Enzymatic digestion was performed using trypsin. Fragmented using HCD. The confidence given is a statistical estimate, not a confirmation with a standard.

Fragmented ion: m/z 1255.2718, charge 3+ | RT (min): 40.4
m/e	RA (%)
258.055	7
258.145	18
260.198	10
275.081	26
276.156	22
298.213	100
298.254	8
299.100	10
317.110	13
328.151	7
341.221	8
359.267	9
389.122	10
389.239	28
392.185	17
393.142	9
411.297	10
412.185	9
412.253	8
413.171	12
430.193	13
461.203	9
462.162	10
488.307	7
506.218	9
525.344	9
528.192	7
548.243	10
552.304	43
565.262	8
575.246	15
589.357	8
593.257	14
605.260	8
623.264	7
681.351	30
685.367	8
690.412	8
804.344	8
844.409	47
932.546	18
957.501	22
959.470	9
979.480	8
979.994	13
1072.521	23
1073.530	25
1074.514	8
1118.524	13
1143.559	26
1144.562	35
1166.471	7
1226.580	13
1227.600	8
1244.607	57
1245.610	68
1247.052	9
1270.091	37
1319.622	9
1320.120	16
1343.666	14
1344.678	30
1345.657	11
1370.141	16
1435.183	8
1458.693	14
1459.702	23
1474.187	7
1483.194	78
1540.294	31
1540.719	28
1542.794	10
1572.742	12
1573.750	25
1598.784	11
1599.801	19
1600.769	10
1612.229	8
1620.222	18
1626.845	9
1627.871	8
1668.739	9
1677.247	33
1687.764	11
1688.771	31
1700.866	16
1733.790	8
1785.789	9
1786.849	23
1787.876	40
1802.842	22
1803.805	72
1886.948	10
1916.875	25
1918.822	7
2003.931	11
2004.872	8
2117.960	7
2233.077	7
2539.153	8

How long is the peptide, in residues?
The peptide has 32 residues.

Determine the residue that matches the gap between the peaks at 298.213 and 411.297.
The spacing of 113.084 matches leucine or isoleucine (L/I), whose residue mass is 113.084.

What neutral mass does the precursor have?
With 1.00728 as the proton mass, (m/z − 1.00728) × 3 = 3762.794 Da.

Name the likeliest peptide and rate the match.
- AILINC[Carbamidomethyl]NPETVSTDYDESDRLYFDEITTEVIK (prob. 99%)

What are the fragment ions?
  260.198 y2
  298.213 b3
  328.151 internal PET
  359.267 y3
  389.122 internal NC[Carbamidomethyl]N
  411.297 b4
  488.307 y4
  525.344 b5
  589.357 y5
  685.367 b6
  690.412 y6
  932.546 y8
  979.480 y16(2+)
  1118.524 y18(2+)
  1226.580 y20(2+)
  1270.091 y21(2+)
  1319.622 y22(2+)
  1320.120 y22(2+) isotope
  1370.141 y23(2+)
  1474.187 y25-H2O(2+)
  1483.194 y25(2+)
  1620.222 y27(2+)
  1626.845 y13
  1668.739 y28-NH3(2+)
  1677.247 y28(2+)
  1733.790 y29(2+)
  1918.822 b17-NH3
  2004.872 b18-H2O
  2539.153 y21
Probable second peptide in the scan: IYDNSLDDNDVTADIYEYLEK (2+), giving y2 276.156, y3 389.239, b3 392.185, y4 552.304, b5 593.257, y6 844.409, y8 1072.521, y9 1143.559, y10 1244.607, y11 1343.666, y12 1458.693, y13 1572.742, y14 1687.764